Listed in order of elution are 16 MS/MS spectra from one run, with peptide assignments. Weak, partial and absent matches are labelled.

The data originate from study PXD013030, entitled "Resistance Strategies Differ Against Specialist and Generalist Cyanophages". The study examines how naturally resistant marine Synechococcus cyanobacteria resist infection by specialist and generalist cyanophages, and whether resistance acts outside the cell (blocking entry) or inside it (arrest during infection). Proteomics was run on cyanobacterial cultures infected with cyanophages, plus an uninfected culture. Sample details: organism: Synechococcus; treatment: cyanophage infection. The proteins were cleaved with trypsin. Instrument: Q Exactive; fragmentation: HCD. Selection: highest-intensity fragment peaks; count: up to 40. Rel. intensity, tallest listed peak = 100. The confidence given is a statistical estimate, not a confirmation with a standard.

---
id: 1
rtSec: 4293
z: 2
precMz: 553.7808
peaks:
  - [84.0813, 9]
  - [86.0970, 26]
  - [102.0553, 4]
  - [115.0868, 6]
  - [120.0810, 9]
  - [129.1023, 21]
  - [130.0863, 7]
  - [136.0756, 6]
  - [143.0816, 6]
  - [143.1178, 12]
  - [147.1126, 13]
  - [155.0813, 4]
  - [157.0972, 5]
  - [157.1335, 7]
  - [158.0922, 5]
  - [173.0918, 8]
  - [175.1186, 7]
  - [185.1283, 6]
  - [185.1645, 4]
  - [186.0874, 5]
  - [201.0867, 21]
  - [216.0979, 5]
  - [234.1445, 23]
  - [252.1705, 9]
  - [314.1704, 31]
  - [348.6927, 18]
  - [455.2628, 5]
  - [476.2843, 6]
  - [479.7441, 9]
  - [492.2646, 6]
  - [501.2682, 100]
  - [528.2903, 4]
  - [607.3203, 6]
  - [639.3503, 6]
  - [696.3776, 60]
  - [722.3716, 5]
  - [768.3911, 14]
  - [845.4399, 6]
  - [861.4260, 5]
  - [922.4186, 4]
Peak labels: 147.1126 = y1 | 922.4186 = y9 | 185.1283 = b2 | 129.1023 = y1-H2O | 130.0863 = y1-NH3 | 157.1335 = a2 | 84.0813 = Imm-K-NH3 | 86.0970 = Imm-L/I
Call: ALAAMVSDSNK
Reliability: 0.40
Close rivals: none in contention
Measured neutral mass: 1105.547 Da

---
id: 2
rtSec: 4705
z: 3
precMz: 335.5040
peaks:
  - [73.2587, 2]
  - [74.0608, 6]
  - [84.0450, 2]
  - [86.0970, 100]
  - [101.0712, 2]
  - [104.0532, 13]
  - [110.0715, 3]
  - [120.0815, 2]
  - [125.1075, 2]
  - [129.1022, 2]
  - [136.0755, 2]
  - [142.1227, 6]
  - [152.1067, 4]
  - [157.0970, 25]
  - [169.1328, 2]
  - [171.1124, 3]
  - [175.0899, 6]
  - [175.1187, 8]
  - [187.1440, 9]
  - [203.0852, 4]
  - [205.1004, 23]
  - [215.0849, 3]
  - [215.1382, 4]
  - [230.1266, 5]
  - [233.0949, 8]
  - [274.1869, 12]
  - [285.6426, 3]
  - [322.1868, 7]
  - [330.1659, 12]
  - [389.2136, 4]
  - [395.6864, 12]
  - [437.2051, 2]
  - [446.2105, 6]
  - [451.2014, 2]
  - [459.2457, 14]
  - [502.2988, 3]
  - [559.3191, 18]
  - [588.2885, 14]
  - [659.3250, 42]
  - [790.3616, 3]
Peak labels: 175.1187 = y1 | 322.1868 = y2 | 459.2457 = y3 | 230.1266 = y3 2+ | 588.2885 = y4 | 659.3250 = y5 | 330.1659 = y5 2+ | 790.3616 = y6 | 395.6864 = y6 2+ | 446.2105 = y7 2+ | 215.1382 = b2 | 285.6426 = y4-H2O 2+ | 437.2051 = y7-H2O 2+ | 187.1440 = a2 | 175.0899 = internal MA-CO | 203.0852 = internal MA | 205.1004 = internal TM-CO | 215.0849 = internal TM-H2O | 233.0949 = internal TM | 74.0608 = Imm-T | 84.0450 = Imm-E-H2O | 86.0970 = Imm-L/I | 104.0532 = Imm-M | 110.0715 = Imm-H | 120.0815 = Imm-F
Call: LTMAEHFR
Reliability: 0.99
Close rivals: none in contention
Calculated mass: 1003.4909 Da
Explained intensity: 78%
Measured neutral mass: 1003.490 Da

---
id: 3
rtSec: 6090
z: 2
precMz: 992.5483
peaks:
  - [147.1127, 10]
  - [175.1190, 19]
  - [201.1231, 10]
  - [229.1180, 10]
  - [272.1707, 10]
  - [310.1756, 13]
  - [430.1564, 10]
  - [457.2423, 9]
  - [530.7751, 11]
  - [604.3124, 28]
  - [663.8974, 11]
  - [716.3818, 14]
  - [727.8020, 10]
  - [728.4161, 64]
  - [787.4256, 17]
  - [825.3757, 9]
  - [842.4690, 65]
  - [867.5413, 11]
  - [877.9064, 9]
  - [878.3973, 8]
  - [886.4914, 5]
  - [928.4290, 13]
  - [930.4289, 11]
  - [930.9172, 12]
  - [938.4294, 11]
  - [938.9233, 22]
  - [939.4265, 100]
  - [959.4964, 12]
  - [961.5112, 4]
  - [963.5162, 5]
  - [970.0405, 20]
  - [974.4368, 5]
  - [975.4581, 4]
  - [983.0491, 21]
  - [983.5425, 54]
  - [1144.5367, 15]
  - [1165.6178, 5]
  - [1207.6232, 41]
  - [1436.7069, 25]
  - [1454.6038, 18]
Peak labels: 175.1190 = y1 | 272.1707 = y2 | 867.5413 = y8 | 663.8974 = y12 2+ | 728.4161 = y13 2+ | 842.4690 = y15 2+ | 983.0491 = precursor-H2O 2+ | 983.5425 = precursor-NH3 2+
Call: LADLDETTTRPVTLGKPR as its M+1 isotope
Reliability: 0.90
Close rivals: none in contention
Calculated mass: 1982.0797 Da
Explained intensity: 34%
Measured neutral mass: 1983.082 Da (M+1 peak)

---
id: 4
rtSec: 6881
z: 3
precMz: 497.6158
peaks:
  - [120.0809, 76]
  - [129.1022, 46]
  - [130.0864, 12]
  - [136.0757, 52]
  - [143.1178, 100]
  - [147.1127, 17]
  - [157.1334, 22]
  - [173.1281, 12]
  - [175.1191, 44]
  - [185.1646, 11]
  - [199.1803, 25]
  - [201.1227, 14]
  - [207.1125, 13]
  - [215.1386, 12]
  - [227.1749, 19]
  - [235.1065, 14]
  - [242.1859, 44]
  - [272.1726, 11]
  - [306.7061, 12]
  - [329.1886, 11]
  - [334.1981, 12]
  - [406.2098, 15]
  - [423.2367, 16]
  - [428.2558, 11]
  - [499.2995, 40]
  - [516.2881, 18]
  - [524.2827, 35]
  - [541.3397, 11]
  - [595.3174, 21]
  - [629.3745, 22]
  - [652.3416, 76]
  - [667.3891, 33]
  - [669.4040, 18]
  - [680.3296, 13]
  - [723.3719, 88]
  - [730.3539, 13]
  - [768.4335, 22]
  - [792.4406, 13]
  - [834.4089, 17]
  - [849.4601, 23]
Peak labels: 175.1191 = y1 | 423.2367 = y3 | 524.2827 = y4 | 595.3174 = y5 | 652.3416 = y6 | 723.3719 = y7 | 428.2558 = b3 | 541.3397 = b4 | 406.2098 = y3-NH3 | 834.4089 = y8-NH3 | 143.1178 = a1 | 120.0809 = Imm-F
Call: [Carbamidomethyl]-IKELVQAGATTFR
Reliability: 0.40
Close rivals: IKE[Carbamidomethyl]LVQAGATTFR - 0.25; IK[Carbamidomethyl]ELVQAGATTFR - 0.05
The doubt is over which residue is modified.
Measured neutral mass: 1489.826 Da

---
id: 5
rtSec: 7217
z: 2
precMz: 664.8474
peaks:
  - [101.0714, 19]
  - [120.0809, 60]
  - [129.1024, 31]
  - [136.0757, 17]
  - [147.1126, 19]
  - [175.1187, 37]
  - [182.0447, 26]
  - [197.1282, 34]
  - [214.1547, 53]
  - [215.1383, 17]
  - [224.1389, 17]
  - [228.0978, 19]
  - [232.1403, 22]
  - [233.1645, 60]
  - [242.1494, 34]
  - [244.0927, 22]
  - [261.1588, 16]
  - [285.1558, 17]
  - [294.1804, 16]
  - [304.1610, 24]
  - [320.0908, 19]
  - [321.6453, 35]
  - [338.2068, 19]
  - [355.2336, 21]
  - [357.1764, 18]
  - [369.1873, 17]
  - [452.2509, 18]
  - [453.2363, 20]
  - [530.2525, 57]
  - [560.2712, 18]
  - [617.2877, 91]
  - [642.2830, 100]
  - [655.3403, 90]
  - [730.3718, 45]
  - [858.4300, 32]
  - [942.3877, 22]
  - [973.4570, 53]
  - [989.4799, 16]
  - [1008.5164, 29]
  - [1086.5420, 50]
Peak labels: 175.1187 = y1 | 304.1610 = y2 | 530.2525 = y4 | 617.2877 = y5 | 730.3718 = y6 | 858.4300 = y7 | 973.4570 = y8 | 1086.5420 = y9 | 242.1494 = b2 | 355.2336 = b3 | 357.1764 = y6-NH3 2+ | 224.1389 = b2-H2O | 338.2068 = b3-NH3 | 452.2509 = b4-H2O | 453.2363 = b4-NH3 | 101.0714 = a1 | 214.1547 = a2 | 655.3403 = precursor-H2O 2+ | 244.0927 = internal DQ
Call: QLLDQLSPEER as its M+1 isotope
Reliability: 0.99
Close rivals: none in contention
Calculated mass: 1326.6779 Da
Explained intensity: 54%
Measured neutral mass: 1327.680 Da (M+1 peak)

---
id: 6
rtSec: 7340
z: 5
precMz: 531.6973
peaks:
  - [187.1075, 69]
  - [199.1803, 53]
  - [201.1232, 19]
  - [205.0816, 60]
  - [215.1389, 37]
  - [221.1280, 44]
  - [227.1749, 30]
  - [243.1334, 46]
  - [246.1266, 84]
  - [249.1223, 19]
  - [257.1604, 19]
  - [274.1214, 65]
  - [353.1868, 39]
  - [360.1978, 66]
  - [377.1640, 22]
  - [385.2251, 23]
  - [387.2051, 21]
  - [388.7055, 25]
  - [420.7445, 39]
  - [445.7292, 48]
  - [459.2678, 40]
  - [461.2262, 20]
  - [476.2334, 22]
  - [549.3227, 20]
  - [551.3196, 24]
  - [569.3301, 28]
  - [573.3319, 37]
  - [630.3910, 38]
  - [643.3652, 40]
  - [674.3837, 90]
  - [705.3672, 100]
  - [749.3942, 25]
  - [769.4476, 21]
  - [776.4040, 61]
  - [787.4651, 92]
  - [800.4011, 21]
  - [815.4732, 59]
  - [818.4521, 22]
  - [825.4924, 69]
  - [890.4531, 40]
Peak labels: 360.1978 = y3 | 459.2678 = y4 | 825.4924 = y8 | 549.3227 = y11 2+ | 643.3652 = y13 2+ | 227.1749 = b2 | 199.1803 = a2
Call: LLVERPEDTTTLSTSGKPVVAVGQR as its M+1 isotope
Reliability: 0.90
Close rivals: none in contention
Calculated mass: 2652.4446 Da
Explained intensity: 19%
Measured neutral mass: 2653.450 Da (M+1 peak)

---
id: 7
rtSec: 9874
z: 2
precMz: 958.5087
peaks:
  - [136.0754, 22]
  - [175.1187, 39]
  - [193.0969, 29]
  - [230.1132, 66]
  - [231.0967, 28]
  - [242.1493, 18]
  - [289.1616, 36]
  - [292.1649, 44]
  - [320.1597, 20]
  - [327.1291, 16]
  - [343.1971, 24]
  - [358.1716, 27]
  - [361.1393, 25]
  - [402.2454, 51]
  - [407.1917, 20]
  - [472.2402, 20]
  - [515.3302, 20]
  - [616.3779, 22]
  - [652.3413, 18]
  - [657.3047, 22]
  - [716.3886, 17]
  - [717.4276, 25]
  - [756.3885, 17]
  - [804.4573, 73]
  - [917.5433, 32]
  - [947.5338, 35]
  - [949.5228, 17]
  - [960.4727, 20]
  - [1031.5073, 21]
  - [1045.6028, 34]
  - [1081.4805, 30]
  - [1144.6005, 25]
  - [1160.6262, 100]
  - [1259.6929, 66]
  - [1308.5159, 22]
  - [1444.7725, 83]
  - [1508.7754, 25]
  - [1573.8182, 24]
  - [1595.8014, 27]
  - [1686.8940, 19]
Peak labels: 175.1187 = y1 | 289.1616 = y2 | 402.2454 = y3 | 515.3302 = y4 | 616.3779 = y5 | 717.4276 = y6 | 804.4573 = y7 | 917.5433 = y8 | 1045.6028 = y9 | 1160.6262 = y10 | 1259.6929 = y11 | 1444.7725 = y13 | 1573.8182 = y14 | 1686.8940 = y15 | 230.1132 = b2 | 343.1971 = b3 | 472.2402 = b4 | 756.3885 = b7 | 242.1493 = internal QL
Call: TQLQ[Deamidated]GQVDQLSTTIINR
Reliability: 0.99
Close rivals: none in contention
Calculated mass: 1915.0011 Da
Explained intensity: 60%
Measured neutral mass: 1915.003 Da

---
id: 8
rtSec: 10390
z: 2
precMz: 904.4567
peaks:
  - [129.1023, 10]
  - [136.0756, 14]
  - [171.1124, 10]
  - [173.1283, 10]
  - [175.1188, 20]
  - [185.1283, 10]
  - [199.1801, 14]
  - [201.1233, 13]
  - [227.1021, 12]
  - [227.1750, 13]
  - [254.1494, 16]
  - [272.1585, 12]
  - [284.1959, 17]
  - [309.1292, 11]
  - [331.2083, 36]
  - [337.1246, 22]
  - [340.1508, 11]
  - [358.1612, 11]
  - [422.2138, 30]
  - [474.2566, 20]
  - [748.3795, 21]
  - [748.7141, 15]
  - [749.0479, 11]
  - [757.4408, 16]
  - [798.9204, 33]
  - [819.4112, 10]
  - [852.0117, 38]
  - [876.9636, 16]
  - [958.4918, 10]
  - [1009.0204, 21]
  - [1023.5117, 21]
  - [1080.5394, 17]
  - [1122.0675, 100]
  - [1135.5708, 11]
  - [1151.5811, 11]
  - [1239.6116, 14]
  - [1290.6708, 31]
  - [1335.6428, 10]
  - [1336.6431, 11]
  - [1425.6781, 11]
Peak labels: 474.2566 = y4 | 757.4408 = y7 | 129.1023 = y1-H2O
Call: SEM[Dioxidation]LLLM[Oxidation]GQLGIPTEK
Reliability: 0.25
Close rivals: RSNLFMRAASAEELGR - 0.25
The evidence is split between these peptides.
Measured neutral mass: 1806.899 Da

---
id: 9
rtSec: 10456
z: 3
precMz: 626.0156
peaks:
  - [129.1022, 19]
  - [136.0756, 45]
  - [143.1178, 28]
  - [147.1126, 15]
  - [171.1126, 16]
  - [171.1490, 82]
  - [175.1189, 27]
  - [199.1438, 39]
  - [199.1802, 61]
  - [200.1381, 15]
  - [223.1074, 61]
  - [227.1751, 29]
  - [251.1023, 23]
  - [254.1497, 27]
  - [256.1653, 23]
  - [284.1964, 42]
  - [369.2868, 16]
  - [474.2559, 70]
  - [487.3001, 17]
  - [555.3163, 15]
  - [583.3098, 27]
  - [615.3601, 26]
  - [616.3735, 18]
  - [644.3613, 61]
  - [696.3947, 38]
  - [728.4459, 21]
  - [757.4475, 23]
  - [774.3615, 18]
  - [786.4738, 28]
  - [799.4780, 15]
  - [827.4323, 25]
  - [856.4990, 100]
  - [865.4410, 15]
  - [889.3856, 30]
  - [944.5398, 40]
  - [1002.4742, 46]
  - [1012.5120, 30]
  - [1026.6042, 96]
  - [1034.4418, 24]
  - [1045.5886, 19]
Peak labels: 147.1126 = y1 | 786.4738 = y7 | 944.5398 = y9 | 1045.5886 = y10 | 199.1438 = b2 | 256.1653 = b3 | 129.1022 = y1-H2O | 171.1490 = a2
Call: VVGITAAM[Oxidation]ATGTGLDLLQK as its M+1 isotope
Reliability: 0.90
Close rivals: none in contention
Calculated mass: 1874.0183 Da
Explained intensity: 19%
Measured neutral mass: 1875.025 Da (M+1 peak)

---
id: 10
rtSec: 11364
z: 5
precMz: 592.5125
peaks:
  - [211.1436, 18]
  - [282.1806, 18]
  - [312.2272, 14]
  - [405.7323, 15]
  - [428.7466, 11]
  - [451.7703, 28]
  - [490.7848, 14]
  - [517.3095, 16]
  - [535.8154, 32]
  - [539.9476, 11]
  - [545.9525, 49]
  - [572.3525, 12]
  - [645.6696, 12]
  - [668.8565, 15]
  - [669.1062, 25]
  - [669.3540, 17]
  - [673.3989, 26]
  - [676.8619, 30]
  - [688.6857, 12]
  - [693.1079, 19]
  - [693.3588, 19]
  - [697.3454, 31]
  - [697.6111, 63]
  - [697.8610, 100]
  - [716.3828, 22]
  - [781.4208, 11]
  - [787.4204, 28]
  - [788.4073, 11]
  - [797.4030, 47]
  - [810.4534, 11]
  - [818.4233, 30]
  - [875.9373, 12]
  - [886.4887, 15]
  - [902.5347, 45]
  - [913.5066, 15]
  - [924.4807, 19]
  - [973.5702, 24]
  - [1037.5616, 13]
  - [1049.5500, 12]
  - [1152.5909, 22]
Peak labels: 572.3525 = y5 | 673.3989 = y6 | 810.4534 = y7 | 405.7323 = y7 2+ | 490.7848 = y9 2+ | 818.4233 = y15 2+ | 545.9525 = y15 3+ | 875.9373 = y16 2+ | 645.6696 = y18 3+ | 688.6857 = y19 3+ | 781.4208 = b7
Call: GLDERPLLEAIDPEKDADGLHTLNLGR as its M+1 isotope
Reliability: 0.90
Close rivals: none in contention
Calculated mass: 2956.5254 Da
Explained intensity: 22%
Measured neutral mass: 2957.526 Da (M+1 peak)

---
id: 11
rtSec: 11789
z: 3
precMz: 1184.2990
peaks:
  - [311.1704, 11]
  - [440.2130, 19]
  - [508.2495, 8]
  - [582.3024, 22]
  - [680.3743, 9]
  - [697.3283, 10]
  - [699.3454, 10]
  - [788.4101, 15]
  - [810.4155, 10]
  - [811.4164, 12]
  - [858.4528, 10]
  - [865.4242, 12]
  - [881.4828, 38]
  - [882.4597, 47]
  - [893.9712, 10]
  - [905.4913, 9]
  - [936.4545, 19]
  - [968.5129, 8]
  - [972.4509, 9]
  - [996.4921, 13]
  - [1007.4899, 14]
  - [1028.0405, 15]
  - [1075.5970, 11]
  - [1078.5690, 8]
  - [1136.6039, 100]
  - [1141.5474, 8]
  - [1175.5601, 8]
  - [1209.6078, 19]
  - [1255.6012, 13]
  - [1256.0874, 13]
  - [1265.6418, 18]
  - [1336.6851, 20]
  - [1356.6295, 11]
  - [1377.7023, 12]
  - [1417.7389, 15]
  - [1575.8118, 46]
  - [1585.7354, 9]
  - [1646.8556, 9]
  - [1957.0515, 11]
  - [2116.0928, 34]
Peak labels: 881.4828 = y9 | 968.5129 = y10 | 1136.6039 = y12 | 1265.6418 = y13 | 1336.6851 = y14 | 1575.8118 = y17 | 788.4101 = y17 2+ | 1646.8556 = y18 | 680.3743 = b7 | 811.4164 = b8 | 882.4597 = b9 | 1078.5690 = b11 | 1209.6078 = b12 | 1377.7023 = b14 | 865.4242 = b9-NH3 | 311.1704 = internal APAA | 440.2130 = internal PAAAE
Call: NLPGQAVMAPVMPAP[Oxidation]VAAAVAPAAAEPASPPPAATATR as its M+3 isotope
Reliability: 0.80
Close rivals: none in contention
Measured neutral mass: 3549.875 Da (M+3 peak)

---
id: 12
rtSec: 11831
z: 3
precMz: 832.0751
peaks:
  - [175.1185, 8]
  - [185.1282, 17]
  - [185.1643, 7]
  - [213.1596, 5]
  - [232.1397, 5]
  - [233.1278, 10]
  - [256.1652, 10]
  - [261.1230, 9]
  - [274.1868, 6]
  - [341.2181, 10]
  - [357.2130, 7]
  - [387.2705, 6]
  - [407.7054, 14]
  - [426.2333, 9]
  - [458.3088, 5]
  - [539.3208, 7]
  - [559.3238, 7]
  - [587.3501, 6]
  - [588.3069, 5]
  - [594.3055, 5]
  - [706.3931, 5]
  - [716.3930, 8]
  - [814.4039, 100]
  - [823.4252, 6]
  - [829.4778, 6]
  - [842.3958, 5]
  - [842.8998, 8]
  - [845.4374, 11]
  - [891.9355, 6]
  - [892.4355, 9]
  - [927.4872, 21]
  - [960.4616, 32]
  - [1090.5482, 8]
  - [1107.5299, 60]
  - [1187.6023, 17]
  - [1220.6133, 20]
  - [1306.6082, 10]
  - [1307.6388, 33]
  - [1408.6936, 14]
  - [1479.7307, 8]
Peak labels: 175.1185 = y1 | 232.1397 = y2 | 588.3069 = y5 | 814.4039 = y7 | 407.7054 = y7 2+ | 927.4872 = y8 | 1090.5482 = y9 | 1187.6023 = y10 | 594.3055 = y10 2+ | 213.1596 = b2 | 341.2181 = b3 | 559.3238 = b5 | 706.3931 = b6 | 1306.6082 = b12 | 185.1643 = a2 | 233.1278 = internal PY-CO | 261.1230 = internal PY
Call: VLQFAFDGQADNPYLPENIEGR as its M+1 isotope
Reliability: 0.99
Close rivals: none in contention
Calculated mass: 2492.1972 Da
Explained intensity: 45%
Measured neutral mass: 2493.203 Da (M+1 peak)

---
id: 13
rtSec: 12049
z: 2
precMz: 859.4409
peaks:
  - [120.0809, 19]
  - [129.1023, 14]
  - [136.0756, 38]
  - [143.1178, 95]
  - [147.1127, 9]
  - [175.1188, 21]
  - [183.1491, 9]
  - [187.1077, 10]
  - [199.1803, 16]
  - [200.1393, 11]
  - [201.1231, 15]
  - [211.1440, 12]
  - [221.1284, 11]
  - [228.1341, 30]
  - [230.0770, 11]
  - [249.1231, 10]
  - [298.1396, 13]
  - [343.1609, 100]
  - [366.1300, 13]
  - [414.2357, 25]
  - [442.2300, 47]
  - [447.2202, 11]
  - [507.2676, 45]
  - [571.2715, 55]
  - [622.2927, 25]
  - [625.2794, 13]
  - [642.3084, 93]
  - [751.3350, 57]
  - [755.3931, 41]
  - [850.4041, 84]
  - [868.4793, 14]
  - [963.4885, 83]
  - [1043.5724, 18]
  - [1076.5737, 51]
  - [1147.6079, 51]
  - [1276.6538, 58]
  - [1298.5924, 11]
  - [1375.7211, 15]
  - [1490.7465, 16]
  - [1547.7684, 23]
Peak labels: 175.1188 = y1 | 507.2676 = y4 | 622.2927 = y5 | 751.3350 = y6 | 850.4041 = y7 | 963.4885 = y8 | 1076.5737 = y9 | 1147.6079 = y10 | 1276.6538 = y11 | 1375.7211 = y12 | 1490.7465 = y13 | 1547.7684 = y14 | 228.1341 = b2 | 343.1609 = b3 | 442.2300 = b4 | 571.2715 = b5 | 642.3084 = b6 | 755.3931 = b7 | 868.4793 = b8 | 143.1178 = a1 | 200.1393 = a2 | 414.2357 = a4 | 120.0809 = Imm-F
Call: [Carbamidomethyl]-IGDVEALLVEDGFQR
Reliability: 0.85
Close rivals: none in contention
Calculated mass: 1716.8683 Da
Explained intensity: 82%
Measured neutral mass: 1716.867 Da

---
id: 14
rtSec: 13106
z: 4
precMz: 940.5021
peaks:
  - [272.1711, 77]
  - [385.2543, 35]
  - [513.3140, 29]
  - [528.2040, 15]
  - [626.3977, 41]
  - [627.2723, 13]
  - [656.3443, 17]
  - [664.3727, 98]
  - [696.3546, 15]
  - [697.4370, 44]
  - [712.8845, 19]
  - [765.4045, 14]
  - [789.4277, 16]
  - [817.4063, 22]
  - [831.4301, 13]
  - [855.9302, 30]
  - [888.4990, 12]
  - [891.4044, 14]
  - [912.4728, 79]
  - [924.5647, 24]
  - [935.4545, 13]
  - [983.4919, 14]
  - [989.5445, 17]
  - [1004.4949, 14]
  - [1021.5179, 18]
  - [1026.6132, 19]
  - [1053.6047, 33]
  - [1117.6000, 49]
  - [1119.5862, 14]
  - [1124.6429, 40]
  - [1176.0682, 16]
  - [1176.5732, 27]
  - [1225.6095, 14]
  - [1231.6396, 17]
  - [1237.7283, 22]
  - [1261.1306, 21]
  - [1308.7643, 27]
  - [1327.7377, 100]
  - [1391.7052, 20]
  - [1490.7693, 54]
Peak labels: 272.1711 = y2 | 385.2543 = y3 | 513.3140 = y4 | 626.3977 = y5 | 697.4370 = y6 | 924.5647 = y8 | 1053.6047 = y9 | 1124.6429 = y10 | 1237.7283 = y11 | 1308.7643 = y12 | 656.3443 = b12 2+ | 712.8845 = b13 2+ | 855.9302 = b16 2+ | 912.4728 = b17 2+ | 1176.0682 = b22 2+ | 1225.6095 = b23 2+ | 817.4063 = b23 3+ | 1261.1306 = b24 2+ | 983.4919 = b28 3+ | 528.2040 = internal PSNDN | 627.2723 = internal PSNDNV | 1176.5732 = b22 2+ isotope
Call: LHANQPDAHLTLIGNDLPSNDNVALAENLALQIPR as its M+1 isotope
Reliability: 0.90
Close rivals: none in contention
Calculated mass: 3756.9547 Da
Explained intensity: 56%
Measured neutral mass: 3757.979 Da (M+1 peak)

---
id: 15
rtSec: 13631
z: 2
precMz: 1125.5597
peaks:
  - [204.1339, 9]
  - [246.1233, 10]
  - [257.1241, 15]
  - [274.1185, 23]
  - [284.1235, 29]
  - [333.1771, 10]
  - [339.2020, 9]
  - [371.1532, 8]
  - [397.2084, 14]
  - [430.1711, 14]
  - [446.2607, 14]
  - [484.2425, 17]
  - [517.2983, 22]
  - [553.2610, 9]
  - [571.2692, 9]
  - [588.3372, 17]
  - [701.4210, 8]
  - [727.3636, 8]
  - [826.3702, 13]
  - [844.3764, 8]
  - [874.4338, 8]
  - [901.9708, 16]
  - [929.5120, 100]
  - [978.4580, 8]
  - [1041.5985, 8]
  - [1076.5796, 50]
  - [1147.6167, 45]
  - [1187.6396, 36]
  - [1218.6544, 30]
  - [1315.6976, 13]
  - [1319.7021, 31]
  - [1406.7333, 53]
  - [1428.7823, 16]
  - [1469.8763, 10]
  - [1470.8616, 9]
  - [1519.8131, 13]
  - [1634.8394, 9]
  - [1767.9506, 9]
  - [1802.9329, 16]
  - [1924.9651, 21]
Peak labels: 204.1339 = y1 | 333.1771 = y2 | 446.2607 = y3 | 517.2983 = y4 | 588.3372 = y5 | 701.4210 = y6 | 929.5120 = y8 | 1076.5796 = y9 | 1147.6167 = y10 | 1218.6544 = y11 | 1319.7021 = y12 | 1406.7333 = y13 | 1519.8131 = y14 | 1634.8394 = y15 | 1802.9329 = y17 | 901.9708 = y17 2+ | 274.1185 = b2 | 844.3764 = b8 | 430.1711 = b4-H2O | 826.3702 = b8-H2O | 246.1233 = a2 | 284.1235 = internal PAD | 371.1532 = internal SPAD | 397.2084 = internal PADL | 484.2425 = internal PADLS
Call: SWSSPADLSTAAFPMLAALEK[Carbamidomethyl]
Reliability: 0.50
Close rivals: SWSSPADLSTAAFPMLAALE[Carbamidomethyl]K - 0.20
The doubt is over which residue is modified.
Measured neutral mass: 2249.105 Da

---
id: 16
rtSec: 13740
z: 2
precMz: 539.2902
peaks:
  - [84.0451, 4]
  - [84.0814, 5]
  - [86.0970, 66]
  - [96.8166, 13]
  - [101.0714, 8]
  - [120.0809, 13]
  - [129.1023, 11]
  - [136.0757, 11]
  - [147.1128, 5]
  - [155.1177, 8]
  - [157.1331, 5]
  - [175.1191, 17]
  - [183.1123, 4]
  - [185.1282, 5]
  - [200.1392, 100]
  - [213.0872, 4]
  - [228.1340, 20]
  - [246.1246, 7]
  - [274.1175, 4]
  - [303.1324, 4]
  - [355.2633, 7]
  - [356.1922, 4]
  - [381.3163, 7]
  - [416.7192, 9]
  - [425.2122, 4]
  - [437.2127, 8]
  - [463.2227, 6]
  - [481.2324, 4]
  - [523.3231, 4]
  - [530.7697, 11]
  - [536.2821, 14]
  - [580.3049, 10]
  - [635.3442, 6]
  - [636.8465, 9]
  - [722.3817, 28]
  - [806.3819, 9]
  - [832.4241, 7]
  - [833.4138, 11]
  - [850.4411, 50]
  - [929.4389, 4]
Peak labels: 175.1191 = y1 | 437.2127 = y3 | 536.2821 = y4 | 635.3442 = y5 | 722.3817 = y6 | 850.4411 = y7 | 228.1340 = b2 | 356.1922 = b3 | 832.4241 = y7-H2O | 833.4138 = y7-NH3 | 416.7192 = y7-H2O 2+ | 425.2122 = b4-H2O | 200.1392 = a2 | 530.7697 = precursor-NH3 2+ | 84.0451 = Imm-Q-NH3 | 86.0970 = Imm-L/I | 101.0714 = Imm-Q | 120.0809 = Imm-F
Call: [Carbamidomethyl]-GIQSVVFDR
Reliability: 0.65
Close rivals: none in contention
Measured neutral mass: 1076.566 Da